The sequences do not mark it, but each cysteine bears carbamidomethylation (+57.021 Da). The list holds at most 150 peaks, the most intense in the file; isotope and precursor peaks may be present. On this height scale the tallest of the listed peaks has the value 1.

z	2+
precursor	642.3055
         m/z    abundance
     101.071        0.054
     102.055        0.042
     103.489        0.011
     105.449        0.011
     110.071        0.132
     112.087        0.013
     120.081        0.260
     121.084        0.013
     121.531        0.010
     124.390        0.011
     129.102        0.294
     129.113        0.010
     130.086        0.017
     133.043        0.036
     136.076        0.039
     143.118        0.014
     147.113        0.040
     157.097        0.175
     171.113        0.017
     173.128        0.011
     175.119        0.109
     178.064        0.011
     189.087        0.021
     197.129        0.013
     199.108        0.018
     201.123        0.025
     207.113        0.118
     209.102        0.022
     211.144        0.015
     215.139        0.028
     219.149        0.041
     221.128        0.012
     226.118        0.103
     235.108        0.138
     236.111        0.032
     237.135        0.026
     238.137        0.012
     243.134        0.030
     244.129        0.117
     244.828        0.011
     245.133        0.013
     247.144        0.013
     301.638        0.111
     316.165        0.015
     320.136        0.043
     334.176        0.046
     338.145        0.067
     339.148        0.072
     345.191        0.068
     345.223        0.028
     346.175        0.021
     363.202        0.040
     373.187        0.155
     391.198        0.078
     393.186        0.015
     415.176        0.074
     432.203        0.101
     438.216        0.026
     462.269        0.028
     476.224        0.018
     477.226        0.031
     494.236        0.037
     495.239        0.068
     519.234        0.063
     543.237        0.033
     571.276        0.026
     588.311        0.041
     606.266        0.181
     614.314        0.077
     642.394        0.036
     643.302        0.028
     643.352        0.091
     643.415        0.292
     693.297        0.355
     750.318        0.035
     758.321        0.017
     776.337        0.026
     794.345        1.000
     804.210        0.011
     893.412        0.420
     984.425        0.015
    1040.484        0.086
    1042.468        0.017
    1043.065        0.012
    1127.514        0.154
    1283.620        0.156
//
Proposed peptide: GVSFVTSSSPCR (0.99)
Monoisotopic mass: 1282.5976 Da | Error: -0.9 ppm | Matched intensity: 68% | Peptide ends: one end was not made by the enzyme
Labelled peaks: 175.119 = y1+ +R, 432.203 = y3+ +PC, 519.234 = y4+ +S, 606.266 = y5+ +S, 693.297 = y6+ +S, 794.345 = y7+ +T, 893.412 = y8+ +V, 1040.484 = y9+ +F, 1127.514 = y10+ +S, 157.097 = b2+ +GV, 244.129 = b3+ +S, 391.198 = b4+ +F, 415.176 = y3-NH3+, 338.145 = y6-H2O++, 776.337 = y7-H2O+, 226.118 = b3-H2O+, 373.187 = b4-H2O+, 129.102 = a2+, 363.202 = a4+, 173.128 = VT-CO internal, 189.087 = TS internal, 201.123 = VT internal, 207.113 = SF-CO internal, 219.149 = FV-CO internal, 235.108 = SF internal, 247.144 = FV internal, 316.165 = VSF-H2O internal, 334.176 = VSF internal, 112.087 = imm(R-NH3), 120.081 = imm(F), 129.113 = imm(R), 133.043 = imm(C(cam)), 121.084 = imm(F) isotope, 236.111 = SF internal isotope, 245.133 = b3+ isotope

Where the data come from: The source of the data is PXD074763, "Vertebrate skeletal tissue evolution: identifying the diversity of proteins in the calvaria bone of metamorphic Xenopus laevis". Sample species: Xenopus laevis. The protease used was trypsin. Which instrument? Q Exactive HF-X. Fragment m/z values are singly charged equivalents where a charge could be assigned, and as recorded otherwise.